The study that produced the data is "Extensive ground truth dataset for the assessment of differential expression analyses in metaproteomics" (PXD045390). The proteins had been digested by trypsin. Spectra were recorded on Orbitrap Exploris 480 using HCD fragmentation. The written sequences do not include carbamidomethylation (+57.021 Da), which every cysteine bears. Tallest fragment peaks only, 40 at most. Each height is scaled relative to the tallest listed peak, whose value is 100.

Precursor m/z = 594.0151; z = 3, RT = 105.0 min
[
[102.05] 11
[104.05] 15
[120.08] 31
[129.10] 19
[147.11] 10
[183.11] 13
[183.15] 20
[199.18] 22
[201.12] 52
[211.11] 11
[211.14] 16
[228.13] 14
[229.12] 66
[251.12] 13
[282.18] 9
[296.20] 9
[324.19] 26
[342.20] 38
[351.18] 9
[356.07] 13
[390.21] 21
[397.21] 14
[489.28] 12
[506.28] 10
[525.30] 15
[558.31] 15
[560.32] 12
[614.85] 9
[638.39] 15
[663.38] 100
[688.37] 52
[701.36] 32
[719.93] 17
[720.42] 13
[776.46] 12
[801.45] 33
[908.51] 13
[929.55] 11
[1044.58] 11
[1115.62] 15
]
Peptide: EVILPLADKLGAAVGASR
Confidence: 0.99
Also possible: n/a
PTMs: none; Elemental formula: C79H138N22O24; Monoisotopic mass: 1779.0254 Da; Mass error: -1.1 ppm; Bonds covered: 12 of 17; Precursor neutral mass: 1779.023 Da; Residues whose order the peaks leave open: E1-V2, G11-A12, G15-R18
Fragment matches: 663.38: y14^2, 229.12: b2, 201.12: a2, 688.37: y8, 342.20: b3, 801.45: y9, 324.19: b3-H2O, 390.21: y4, 183.15: internal LP-CO, 719.93: y15^2, 211.14: internal LP, 525.30: internal PLADK, 558.31: y12^2, 1115.62: y12, 638.39: internal PLADKL, 228.13: internal AVG, 397.21: internal PLAD, 776.46: y16^2, 489.28: y5, 560.32: y6, 211.11: b2-H2O, 102.05: a1, 1044.58: y11, 929.55: y10, 614.85: y13^2, 282.18: internal PLA